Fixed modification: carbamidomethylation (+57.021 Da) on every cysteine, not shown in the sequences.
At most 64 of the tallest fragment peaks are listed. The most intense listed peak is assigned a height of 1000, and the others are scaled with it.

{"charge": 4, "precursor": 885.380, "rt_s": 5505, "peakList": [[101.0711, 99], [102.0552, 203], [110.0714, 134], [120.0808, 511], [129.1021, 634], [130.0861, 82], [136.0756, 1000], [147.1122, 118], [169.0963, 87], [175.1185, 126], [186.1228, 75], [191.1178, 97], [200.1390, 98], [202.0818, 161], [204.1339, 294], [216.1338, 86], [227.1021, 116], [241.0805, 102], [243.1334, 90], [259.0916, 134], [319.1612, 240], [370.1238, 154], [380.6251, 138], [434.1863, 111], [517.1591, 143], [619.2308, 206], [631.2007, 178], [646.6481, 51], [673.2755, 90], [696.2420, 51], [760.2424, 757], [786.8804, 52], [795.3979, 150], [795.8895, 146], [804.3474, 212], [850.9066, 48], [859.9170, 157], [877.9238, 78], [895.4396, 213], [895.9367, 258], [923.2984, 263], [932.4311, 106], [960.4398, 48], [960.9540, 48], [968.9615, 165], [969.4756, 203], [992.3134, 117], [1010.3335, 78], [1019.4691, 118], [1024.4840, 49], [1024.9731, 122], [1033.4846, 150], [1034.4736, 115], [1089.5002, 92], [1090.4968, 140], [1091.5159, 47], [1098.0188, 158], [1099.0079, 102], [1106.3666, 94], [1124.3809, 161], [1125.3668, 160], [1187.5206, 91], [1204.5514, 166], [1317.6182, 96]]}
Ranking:
- TMEDM(+15.99)NEYSNIEEFAEGSKINASKNQQDDGK	uncertain
- TM(+15.99)EDMNEYSNIEEFAEGSKINASKNQQDDGK	uncertain
Positional isomers that this scan does not fully resolve.
Protein: Heterogeneous nuclear ribonucleoprotein D-like (HNRNPDL, O14979) | Residues: 119-149 | Species: Homo sapiens
Marked peaks, taking the likeliest candidate:
y1 147.1122
y2 204.1339
y3 319.1612
y4 434.1863
y7 804.3474
y8 932.4311
y9 1019.4691
y10 1090.4968
y11 1204.5514
y12 1317.6182
y15++ 795.3979
y16++ 859.9170
y17++ 895.4396
y18++ 968.9615
y19++ 1033.4846
y20++ 1098.0188
y1-H2O 129.1021
y1-NH3 130.0861
y2-H2O 186.1228
y6-NH3 673.2755
y11-NH3 1187.5206
y15-NH3++ 786.8804
y16-H2O++ 850.9066
y18-NH3++ 960.4398
y19-H2O++ 1024.4840
y19-NH3++ 1024.9731
y20-NH3++ 1089.5002
SN internal 202.0818
SK internal 216.1338
EE-H2O internal 241.0805
IE internal 243.1334
EE internal 259.0916
imm. Q 101.0711
imm. E 102.0552
imm. F 120.0808
imm. Y 136.0756
y17++ isotope 895.9367

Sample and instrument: The sample under study is from Homo sapiens. Conditions of this sample: material: peripheral blood mononuclear cells; treatment: inflammatory stimulation plus dexamethasone; extract: nuclear proteins; method: Q Exactive LC-MS/MS. The data were collected using HCD fragmentation.